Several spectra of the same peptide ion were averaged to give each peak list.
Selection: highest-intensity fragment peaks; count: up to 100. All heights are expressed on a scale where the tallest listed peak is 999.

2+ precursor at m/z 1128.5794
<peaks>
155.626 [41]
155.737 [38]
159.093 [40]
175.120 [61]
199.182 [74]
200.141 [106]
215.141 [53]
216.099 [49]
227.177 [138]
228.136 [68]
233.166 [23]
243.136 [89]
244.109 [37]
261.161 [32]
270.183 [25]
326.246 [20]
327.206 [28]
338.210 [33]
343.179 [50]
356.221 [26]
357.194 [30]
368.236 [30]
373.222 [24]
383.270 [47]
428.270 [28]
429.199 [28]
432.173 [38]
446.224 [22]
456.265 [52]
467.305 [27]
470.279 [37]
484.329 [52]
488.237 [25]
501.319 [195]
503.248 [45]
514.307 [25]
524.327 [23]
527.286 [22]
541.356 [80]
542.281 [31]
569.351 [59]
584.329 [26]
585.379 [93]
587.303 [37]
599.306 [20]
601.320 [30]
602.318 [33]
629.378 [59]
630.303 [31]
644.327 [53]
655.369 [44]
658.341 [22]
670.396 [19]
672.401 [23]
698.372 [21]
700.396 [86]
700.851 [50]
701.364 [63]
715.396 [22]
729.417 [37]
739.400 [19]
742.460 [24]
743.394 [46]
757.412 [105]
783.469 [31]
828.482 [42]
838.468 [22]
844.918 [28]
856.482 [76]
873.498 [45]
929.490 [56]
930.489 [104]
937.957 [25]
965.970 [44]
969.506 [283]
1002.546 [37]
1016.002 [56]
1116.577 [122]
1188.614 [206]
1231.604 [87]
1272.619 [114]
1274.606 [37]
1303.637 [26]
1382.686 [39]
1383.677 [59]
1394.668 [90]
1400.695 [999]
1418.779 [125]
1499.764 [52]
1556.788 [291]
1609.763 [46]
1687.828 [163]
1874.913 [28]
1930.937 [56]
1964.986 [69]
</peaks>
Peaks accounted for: {"501.319": "y4", "629.378": "y5", "742.460": "y6", "873.498": "y7", "1002.546": "y8", "1188.614": "y10", "1303.637": "y11", "1400.695": "y12", "700.851": "y12++", "1499.764": "y13", "1556.788": "y14", "1687.828": "y15", "1930.937": "y17", "965.970": "y17++", "227.177": "b2", "326.246": "b3", "383.270": "b4", "569.351": "b5", "700.396": "b6", "757.412": "b7", "856.482": "b8", "1383.677": "b13", "1382.686": "y12-H2O", "739.400": "b7-H2O", "838.468": "b8-H2O", "199.182": "a2", "541.356": "a5", "672.401": "a6", "729.417": "a7", "828.482": "a8", "244.109": "int(GW)", "270.183": "int(LVG)", "343.179": "int(VGW)", "432.173": "int(GWMG)", "456.265": "int(LVGW)", "159.093": "Imm-W", "701.364": "y12++ iso1"}
Matches:
  LLVGWMGVPDGEEMLQPTRK (prob. 99%)
Theoretical neutral mass: 2255.1442 Da; Share of listed intensity explained: 55%; Bond coverage: 14 of 19; Residues the ladder does not order: G11-E12, P17-K20

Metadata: The analysed material came from Escherichia coli. Fragmentation | HCD.